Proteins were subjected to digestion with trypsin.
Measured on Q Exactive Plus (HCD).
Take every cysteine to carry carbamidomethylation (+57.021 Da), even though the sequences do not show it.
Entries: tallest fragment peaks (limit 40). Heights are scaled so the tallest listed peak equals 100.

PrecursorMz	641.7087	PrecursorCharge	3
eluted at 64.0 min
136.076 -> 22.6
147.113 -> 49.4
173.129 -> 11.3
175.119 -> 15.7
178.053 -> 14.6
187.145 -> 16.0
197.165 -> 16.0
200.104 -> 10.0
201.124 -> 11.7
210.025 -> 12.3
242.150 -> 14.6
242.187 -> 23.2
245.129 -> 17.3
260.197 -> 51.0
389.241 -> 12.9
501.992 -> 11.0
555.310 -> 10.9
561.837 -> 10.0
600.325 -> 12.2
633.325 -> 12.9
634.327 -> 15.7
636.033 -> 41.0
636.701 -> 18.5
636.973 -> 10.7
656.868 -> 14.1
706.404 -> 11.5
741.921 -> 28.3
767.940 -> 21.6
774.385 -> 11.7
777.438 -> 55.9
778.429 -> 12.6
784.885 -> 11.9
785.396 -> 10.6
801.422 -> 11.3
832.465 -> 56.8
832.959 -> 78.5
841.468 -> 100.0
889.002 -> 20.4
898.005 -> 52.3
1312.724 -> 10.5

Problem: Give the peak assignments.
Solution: 147.11 is y1, 173.13 is int. SL-CO, 200.10 is int. QA, 201.12 is int. SL, 242.15 is int. IQ, 242.19 is b2, 260.20 is y2, 389.24 is y3, 561.84 is b11 2+, 600.33 is y11 2+, 636.03 is precursor-NH3 3+, 656.87 is y12 2+, 706.40 is y13 2+, 741.92 is y14 2+, 767.94 is b15 2+, 777.44 is y15 2+, 832.47 is b16 2+, 832.96 is y16-NH3 2+, 841.47 is y16 2+, 889.00 is b17 2+, 898.01 is y17 2+, 1312.72 is y12

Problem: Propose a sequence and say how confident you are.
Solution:
* KIQAAVIAGNRPSLDELK	99%

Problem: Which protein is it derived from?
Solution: Fatty-acid and retinol-binding protein 1 (WBGene00277300, H3F100, Pristionchus pacificus), residues 115 to 132.